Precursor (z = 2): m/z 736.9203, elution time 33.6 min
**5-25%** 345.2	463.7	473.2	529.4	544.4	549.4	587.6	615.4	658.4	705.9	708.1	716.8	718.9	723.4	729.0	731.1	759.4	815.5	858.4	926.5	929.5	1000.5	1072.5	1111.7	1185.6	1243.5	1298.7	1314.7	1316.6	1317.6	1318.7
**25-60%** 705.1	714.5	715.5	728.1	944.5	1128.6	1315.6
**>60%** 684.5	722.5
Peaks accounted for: 529.4 -> y4 | 658.4 -> y5 | 759.4 -> y6 | 858.4 -> y7 | 929.5 -> y8 | 1000.5 -> y9 | 1128.6 -> y10 | 345.2 -> b1 | 473.2 -> b2 | 544.4 -> b3 | 615.4 -> b4 | 714.5 -> b5 | 815.5 -> b6 | 944.5 -> b7 | 1072.5 -> b8 | 1185.6 -> b9 | 1298.7 -> b10 | 1111.7 -> y10-NH3 | 926.5 -> b7-H2O | 728.1 -> precursor-H2O++
Candidate: [TMT6plex]-DQAAVTEQLLR [secure]
Formula: C60[13C]4H110N17[15N]O21 | Calculated monoisotopic mass: 1471.8197 Da | Explained intensity: 45% | Bond coverage: 10 of 10 | Measured neutral mass: 1471.826 Da

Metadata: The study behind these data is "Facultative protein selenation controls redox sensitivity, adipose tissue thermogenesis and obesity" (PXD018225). The sample comes from Mus musculus. Cleavage enzyme: trypsin. These are CID spectra acquired on LTQ Orbitrap Velos. Low-resolution MS/MS; allow 0.5 m/z on fragment masses.